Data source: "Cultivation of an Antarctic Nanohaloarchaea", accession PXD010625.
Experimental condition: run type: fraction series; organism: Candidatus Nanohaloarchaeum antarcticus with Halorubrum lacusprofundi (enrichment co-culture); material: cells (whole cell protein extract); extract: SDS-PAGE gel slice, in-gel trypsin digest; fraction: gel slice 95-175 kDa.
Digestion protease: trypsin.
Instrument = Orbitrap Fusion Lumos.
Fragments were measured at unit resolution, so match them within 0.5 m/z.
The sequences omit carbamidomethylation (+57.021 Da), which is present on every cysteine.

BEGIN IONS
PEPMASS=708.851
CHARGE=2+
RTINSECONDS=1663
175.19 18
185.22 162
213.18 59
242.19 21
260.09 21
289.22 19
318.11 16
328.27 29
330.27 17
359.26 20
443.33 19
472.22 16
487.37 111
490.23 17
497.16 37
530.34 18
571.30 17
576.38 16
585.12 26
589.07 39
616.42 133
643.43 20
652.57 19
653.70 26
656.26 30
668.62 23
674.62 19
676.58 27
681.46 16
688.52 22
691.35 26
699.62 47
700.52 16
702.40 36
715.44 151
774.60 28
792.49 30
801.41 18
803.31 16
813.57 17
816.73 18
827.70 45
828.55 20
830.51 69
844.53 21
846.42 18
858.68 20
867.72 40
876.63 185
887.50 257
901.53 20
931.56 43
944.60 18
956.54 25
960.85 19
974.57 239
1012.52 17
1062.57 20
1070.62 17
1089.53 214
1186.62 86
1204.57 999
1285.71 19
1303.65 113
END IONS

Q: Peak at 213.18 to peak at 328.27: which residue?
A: Between the peaks lies a gap of 115.09, matching aspartate (D), for which the residue mass is 115.03.

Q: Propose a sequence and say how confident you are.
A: IVDDSGDVEGAIAR
Certainty: 99%

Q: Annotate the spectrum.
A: y12 = 1204.57; y9 = 887.50; y10 = 974.57; y11 = 1089.53; a2 = 185.22; y7 = 715.44; y6 = 616.42; y13 = 1303.65; y5 = 487.37; y12-H2O = 1186.62; y8 = 830.51; b2 = 213.18; b7 = 702.40; b3 = 328.27; y10-H2O = 956.54; y3 = 359.26; b8 = 801.41; y1 = 175.19

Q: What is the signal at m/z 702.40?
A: The identity of the m/z 702.40 peak is b7: the first 7 residues (IVDDSGD), charge 1+.

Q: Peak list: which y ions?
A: y1, y3, y5, y6, y7, y8, y9, y10, y11, y12 and y13.

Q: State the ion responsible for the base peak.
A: m/z 1204.57 represents y12, namely the last 12 residues (DDSGDVEGAIAR), charge 1+.

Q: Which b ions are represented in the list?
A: b2, b3, b7 and b8.